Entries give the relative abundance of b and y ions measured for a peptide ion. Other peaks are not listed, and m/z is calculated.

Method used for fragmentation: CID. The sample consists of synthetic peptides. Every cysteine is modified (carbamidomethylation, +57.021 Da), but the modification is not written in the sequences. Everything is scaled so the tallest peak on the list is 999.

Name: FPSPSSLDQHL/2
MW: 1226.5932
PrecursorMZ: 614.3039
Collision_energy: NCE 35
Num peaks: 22
245.128 210 b(2)
269.161 110 y(2)
332.160 250 b(3)
397.219 210 y(3)
400.201 30 y(7)^2
448.727 250 y(8)^2
492.243 460 y(9)^2
512.246 140 y(4)
516.245 30 b(5)
540.770 579 y(10)^2
548.757 999 b(10)^2
603.277 10 b(6)
625.330 70 y(5)
712.362 140 y(6)
716.361 30 b(7)
799.394 150 y(7)
831.388 659 b(8)
896.447 759 y(8)
959.447 220 b(9)
983.479 490 y(9)
1080.532 20 y(10)
1096.506 30 b(10)

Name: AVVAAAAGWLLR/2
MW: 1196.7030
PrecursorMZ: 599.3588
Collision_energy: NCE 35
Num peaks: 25
171.113 10 b(2)
175.119 70 y(1)
270.181 70 b(3)
288.203 220 y(2)
341.218 90 b(4)
358.216 20 y(6)^2
401.287 180 y(3)
412.255 130 b(5)
429.253 40 y(8)^2
464.772 999 y(9)^2
483.293 220 b(6)
514.306 180 y(10)^2
554.330 450 b(7)
563.840 60 y(11)^2
587.366 340 y(4)
611.351 110 b(8)
644.388 579 y(5)
715.425 280 y(6)
786.462 250 y(7)
797.430 150 b(9)
857.499 120 y(8)
910.515 270 b(10)
928.536 90 y(9)
1023.599 180 b(11)
1027.605 50 y(10)

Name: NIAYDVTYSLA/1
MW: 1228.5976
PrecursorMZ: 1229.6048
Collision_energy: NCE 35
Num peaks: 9
577.262 37 b(5)
653.350 19 y(6)
676.330 148 b(6)
777.378 222 b(7)
931.441 55 y(8)
940.441 684 b(8)
1002.478 37 y(9)
1027.473 574 b(9)
1140.557 999 b(10)

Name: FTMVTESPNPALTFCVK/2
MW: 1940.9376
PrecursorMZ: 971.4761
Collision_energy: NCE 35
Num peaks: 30
380.164 30 b(3)
406.212 80 y(3)
479.232 80 b(4)
553.280 150 y(4)
573.802 40 y(10)^2
580.280 40 b(5)
654.328 400 y(5)
681.840 20 y(12)^2
709.323 100 b(6)
732.364 40 y(13)^2
767.412 110 y(6)
781.898 20 y(14)^2
796.355 140 b(7)
838.449 50 y(7)
847.418 90 y(15)^2
893.407 20 b(8)
935.502 260 y(8)
1007.450 70 b(9)
1049.545 50 y(9)
1146.598 999 y(10)
1175.540 50 b(11)
1233.630 649 y(11)
1288.624 180 b(12)
1362.672 190 y(12)
1389.672 70 b(13)
1463.720 310 y(13)
1536.740 30 b(14)
1562.788 30 y(14)
1696.771 10 b(15)
1795.839 30 b(16)

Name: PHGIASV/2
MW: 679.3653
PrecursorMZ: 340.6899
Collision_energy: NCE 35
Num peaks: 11
118.086 320 y(1)
205.118 549 y(2)
235.119 330 b(2)
276.155 160 y(3)
282.150 170 b(6)^2
292.140 50 b(3)
389.239 50 y(4)
405.224 220 b(4)
446.261 130 y(5)
476.262 699 b(5)
563.294 999 b(6)

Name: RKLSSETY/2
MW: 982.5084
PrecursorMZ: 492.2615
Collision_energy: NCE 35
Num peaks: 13
182.081 263 y(1)
283.129 543 y(2)
285.203 53 b(2)
351.201 88 b(6)^2
398.287 140 b(3)
401.725 999 b(7)^2
485.319 70 b(4)
499.203 53 y(4)
572.352 88 b(5)
586.235 70 y(5)
699.320 18 y(6)
701.394 859 b(6)
802.442 228 b(7)

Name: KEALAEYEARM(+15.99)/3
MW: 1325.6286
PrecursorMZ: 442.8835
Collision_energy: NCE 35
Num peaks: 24
166.053 80 y(1)
197.099 30 y(3)^2
257.155 50 b(5)^2
258.145 120 b(2)
261.621 100 y(4)^2
322.154 460 y(2)
329.182 50 b(3)
343.152 939 y(5)^2
393.191 969 y(3)
403.208 460 b(7)^2
407.674 100 y(6)^2
467.729 869 b(8)^2
499.734 20 y(8)^2
503.248 170 b(9)^2
513.303 410 b(5)
522.234 869 y(4)
535.253 30 y(9)^2
581.299 390 b(10)^2
599.774 50 y(10)^2
642.346 999 b(6)
685.297 410 y(5)
805.409 160 b(7)
814.340 10 y(6)
934.452 20 b(8)

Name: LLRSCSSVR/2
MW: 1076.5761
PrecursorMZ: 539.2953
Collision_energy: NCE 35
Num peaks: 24
175.119 360 y(1)
224.629 20 y(4)^2
227.175 110 b(2)
235.658 20 b(4)^2
274.187 80 y(2)
304.645 40 y(5)^2
315.673 20 b(5)^2
348.161 60 y(6)^2
359.189 40 b(6)^2
361.219 70 y(3)
383.277 310 b(3)
402.705 90 b(7)^2
426.211 160 y(7)^2
448.251 180 y(4)
452.239 150 b(8)^2
470.309 80 b(4)
482.753 220 y(8)^2
608.282 260 y(5)
630.339 170 b(5)
695.314 999 y(6)
717.371 120 b(6)
804.403 400 b(7)
851.415 20 y(7)
903.472 899 b(8)

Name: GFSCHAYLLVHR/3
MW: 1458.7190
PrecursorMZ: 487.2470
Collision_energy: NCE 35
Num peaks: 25
175.119 30 y(1)
205.097 50 b(2)
206.127 20 y(3)^2
262.669 50 y(4)^2
292.129 10 b(3)
312.178 100 y(2)
319.211 50 y(5)^2
400.742 10 y(6)^2
411.246 290 y(3)
412.163 60 b(7)^2
436.261 20 y(7)^2
468.705 220 b(8)^2
504.791 60 y(8)^2
524.330 200 y(4)
525.247 110 b(9)^2
574.781 20 b(10)^2
584.806 130 y(9)^2
628.322 999 y(10)^2
637.414 60 y(5)
643.311 40 b(11)^2
660.256 10 b(6)
701.856 10 y(11)^2
823.319 40 b(7)
936.403 80 b(8)
1049.487 30 b(9)

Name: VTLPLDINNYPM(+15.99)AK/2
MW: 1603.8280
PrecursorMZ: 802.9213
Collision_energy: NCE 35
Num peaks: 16
462.238 150 y(4)
625.301 40 y(5)
639.371 20 b(6)
646.321 999 y(11)^2
702.863 330 y(12)^2
739.344 30 y(6)
752.455 20 b(7)
753.387 20 y(13)^2
853.387 100 y(7)
966.471 50 y(8)
980.541 20 b(9)
1081.498 60 y(9)
1143.604 80 b(10)
1194.582 20 y(10)
1291.635 150 y(11)
1458.730 10 b(13)

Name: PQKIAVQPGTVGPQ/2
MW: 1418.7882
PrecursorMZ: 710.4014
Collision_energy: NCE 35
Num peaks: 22
226.119 30 b(2)
244.129 70 y(2)
301.151 110 y(3)
354.214 70 b(3)
400.219 30 y(4)
467.298 70 b(4)
501.267 20 y(5)
538.335 60 b(5)
558.288 20 y(6)
637.403 450 b(6)
655.341 999 y(7)
765.462 809 b(7)
783.400 270 y(8)
862.515 20 b(8)
882.468 40 y(9)
919.536 20 b(9)
953.505 40 y(10)
1020.584 50 b(10)
1066.589 30 y(11)
1119.652 220 b(11)
1176.674 90 b(12)
1194.684 40 y(12)